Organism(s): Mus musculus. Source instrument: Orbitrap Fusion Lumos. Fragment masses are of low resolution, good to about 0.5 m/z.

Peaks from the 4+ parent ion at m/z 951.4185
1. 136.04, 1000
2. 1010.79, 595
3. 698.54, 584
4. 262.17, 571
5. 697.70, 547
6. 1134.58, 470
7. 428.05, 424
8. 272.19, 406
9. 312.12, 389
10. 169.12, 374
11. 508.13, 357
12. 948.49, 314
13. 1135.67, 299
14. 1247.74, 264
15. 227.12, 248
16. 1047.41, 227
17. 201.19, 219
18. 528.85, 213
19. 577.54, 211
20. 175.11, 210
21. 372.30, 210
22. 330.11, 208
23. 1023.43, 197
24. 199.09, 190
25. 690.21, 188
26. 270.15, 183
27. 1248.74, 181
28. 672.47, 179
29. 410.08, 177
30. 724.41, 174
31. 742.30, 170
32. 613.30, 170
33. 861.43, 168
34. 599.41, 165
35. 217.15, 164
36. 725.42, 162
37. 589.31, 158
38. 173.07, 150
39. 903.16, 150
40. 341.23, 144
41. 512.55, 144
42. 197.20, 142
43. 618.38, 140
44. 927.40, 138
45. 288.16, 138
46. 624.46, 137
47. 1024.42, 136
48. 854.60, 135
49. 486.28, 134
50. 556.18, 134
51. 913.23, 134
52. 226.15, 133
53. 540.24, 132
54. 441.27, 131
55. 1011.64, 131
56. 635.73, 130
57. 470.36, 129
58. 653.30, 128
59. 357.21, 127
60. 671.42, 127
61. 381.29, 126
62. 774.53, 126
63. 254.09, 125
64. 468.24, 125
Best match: ADS[Phospho]PHVS[Phospho]GNEADTASLAPVDSSSSLLSVSHALYDSR (35%); alternatively ADS[Phospho]PHVSGNEADTAS[Phospho]LAPVDSSSSLLSVSHALYDSR (10%); alternatively ADS[Phospho]PHVSGNEADT[Phospho]ASLAPVDSSSSLLSVSHALYDSR (5%); alternatively ADSPHVS[Phospho]GNEADTAS[Phospho]LAPVDSSSSLLSVSHALYDSR (5%)
Positional isomers that this scan does not fully resolve.
Observed mass: 3801.645 Da
Fragment assignments for the first candidate: y1 175.11, y2 262.17, y4 540.24, y5 653.30, y6 724.41, y7 861.43, y8 948.49, y9 1047.41, y10 1134.58, y11 1247.74, y11²⁺ 624.46, y19²⁺ 1010.79, y20³⁺ 697.70, b7²⁺ 428.05, b11²⁺ 613.30, b2-H2O 169.12, b6-H3PO4 589.31, b9-H3PO4 927.40, b10-H3PO4²⁺ 528.85, b13-H3PO4²⁺ 672.47, Imm-Y 136.04, y10 13C 1135.67, y11 13C 1248.74